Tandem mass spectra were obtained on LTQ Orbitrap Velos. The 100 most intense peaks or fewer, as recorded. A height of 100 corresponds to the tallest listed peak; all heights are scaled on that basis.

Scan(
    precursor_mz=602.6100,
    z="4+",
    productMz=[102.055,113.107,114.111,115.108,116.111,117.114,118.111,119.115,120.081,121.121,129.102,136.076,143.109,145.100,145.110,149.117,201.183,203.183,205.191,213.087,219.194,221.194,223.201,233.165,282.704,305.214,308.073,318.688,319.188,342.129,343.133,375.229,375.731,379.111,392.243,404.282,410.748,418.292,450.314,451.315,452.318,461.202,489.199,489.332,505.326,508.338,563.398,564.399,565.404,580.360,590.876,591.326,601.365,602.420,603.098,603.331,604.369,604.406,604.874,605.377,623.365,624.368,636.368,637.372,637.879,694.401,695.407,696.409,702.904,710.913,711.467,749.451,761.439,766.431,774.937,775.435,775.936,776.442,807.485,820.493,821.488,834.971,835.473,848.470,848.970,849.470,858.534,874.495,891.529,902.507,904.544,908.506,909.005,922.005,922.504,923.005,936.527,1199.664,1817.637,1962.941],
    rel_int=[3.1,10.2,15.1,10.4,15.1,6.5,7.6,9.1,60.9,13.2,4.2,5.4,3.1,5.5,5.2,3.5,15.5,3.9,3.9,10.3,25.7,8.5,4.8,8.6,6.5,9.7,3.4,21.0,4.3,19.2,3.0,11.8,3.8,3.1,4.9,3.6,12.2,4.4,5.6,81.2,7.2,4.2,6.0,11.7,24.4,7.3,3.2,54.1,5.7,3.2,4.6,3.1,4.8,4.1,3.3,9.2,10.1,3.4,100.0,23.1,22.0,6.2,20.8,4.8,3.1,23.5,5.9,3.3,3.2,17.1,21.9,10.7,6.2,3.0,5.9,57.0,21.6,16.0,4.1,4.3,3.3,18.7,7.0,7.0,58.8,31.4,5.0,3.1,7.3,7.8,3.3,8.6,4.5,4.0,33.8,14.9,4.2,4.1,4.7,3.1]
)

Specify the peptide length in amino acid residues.
Peptide length = 13 residues.

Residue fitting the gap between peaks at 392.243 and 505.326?
The spacing of 113.083 matches leucine or isoleucine (L/I), whose residue mass is 113.084.

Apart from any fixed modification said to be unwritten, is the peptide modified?
Yes. Reportable: an iTRAQ 8-plex tag on the N-terminus, an iTRAQ 8-plex tag on K6 and an iTRAQ 8-plex tag on K13.

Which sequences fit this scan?
(itraq8)-SLVGDK(itraq8)PDEFFLK(itraq8)
Estimated confidence: 0.99

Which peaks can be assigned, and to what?
m/z 451.315: y1
m/z 564.399: y2
m/z 282.704: y2++
m/z 711.467: y3
m/z 858.534: y4
m/z 1199.664: y7
m/z 902.507: y10++
m/z 392.243: b1
m/z 505.326: b2
m/z 604.874: b6++
m/z 710.913: b8++
m/z 775.435: b9++
m/z 848.970: b10++
m/z 922.504: b11++
m/z 591.326: y7-H2O++
m/z 766.431: b9-H2O++
m/z 213.087: internal PD
m/z 342.129: internal PDE
m/z 489.199: internal PDEF
m/z 102.055: imm E
m/z 305.214: tag ion
m/z 113.107: reporter
m/z 114.111: reporter
m/z 115.108: reporter
m/z 116.111: reporter
m/z 117.114: reporter
m/z 118.111: reporter
m/z 119.115: reporter
m/z 121.121: reporter
m/z 343.133: internal PDE M+1
m/z 452.318: y1 M+1
m/z 565.404: y2 M+1
m/z 605.377: b6++ M+1
m/z 775.936: b9++ M+1
m/z 776.442: b9++ M+2
m/z 849.470: b10++ M+1
m/z 923.005: b11++ M+1

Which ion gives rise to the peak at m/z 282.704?
mz=282.704; ion=y2++; description=the last 2 residues (LK), charge 2+

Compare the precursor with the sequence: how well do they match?
From the calculated m/z, 602.6054, an error of +7.6 ppm follows.

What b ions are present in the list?
b1, b2, b6, b8, b9, b10 and b11.

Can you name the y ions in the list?
y1, y2, y3, y4, y7 and y10.